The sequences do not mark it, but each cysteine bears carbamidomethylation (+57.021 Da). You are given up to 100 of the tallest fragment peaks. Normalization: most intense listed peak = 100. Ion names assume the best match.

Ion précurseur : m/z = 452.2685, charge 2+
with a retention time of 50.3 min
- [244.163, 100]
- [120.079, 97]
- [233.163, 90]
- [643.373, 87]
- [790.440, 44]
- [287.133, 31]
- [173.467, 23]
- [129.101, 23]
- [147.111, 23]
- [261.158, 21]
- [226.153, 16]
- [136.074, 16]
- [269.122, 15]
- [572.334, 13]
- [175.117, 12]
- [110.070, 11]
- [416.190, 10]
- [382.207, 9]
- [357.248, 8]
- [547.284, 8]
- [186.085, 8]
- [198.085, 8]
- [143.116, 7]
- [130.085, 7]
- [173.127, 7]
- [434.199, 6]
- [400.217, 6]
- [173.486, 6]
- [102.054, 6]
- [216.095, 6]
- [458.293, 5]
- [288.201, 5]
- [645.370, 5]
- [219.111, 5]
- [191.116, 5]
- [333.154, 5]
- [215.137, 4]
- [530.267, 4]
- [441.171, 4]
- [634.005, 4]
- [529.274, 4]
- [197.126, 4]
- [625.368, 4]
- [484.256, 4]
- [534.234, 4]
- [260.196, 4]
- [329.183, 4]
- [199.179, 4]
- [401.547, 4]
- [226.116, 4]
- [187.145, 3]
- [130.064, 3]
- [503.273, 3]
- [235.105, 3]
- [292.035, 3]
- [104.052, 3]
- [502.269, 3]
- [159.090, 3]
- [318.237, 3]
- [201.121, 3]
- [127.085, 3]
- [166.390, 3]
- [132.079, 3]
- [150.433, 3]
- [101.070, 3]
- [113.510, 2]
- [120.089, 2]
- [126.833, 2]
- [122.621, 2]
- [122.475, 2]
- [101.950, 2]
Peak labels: 120.079 Imm-F; 129.101 y1-18; 130.085 y1-17; 147.111 y1; 186.085 internal-AN; 187.145 internal-TL-28; 191.116 internal-FA-28; 197.126 internal-TL-18; 198.085 internal-NT-18; 215.137 internal-TL; 216.095 internal-NT; 219.111 internal-FA; 226.153 y2-18; 233.163 a2; 244.163 y2; 261.158 b2; 269.122 internal-ANT-18; 287.133 internal-ANT; 333.154 internal-FAN; 357.248 y3; 400.217 internal-ANTL; 434.199 internal-FANT; 458.293 y4; 529.274 b5-18; 547.284 b5; 572.334 y5; 643.373 y6; 790.440 y7
Best match: LFANTLPK, confident
Modifications: none | Elemental formula: C43H70N10O11 | Precursor error: -0.1 ppm | Backbone bonds with an ion: 7 of 7 | Species: Labeo rohita | Neutral mass: 902.522 Da | Residues whose order the peaks leave open: none

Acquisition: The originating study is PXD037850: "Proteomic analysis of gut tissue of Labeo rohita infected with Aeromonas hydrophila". Sample: Labeo rohita. Conditions of this sample: material: intestine tissue; treatment: vehicle (PBS injection); time: 48 hours post infection. enzyme=trypsin. These are HCD spectra acquired on Orbitrap Fusion.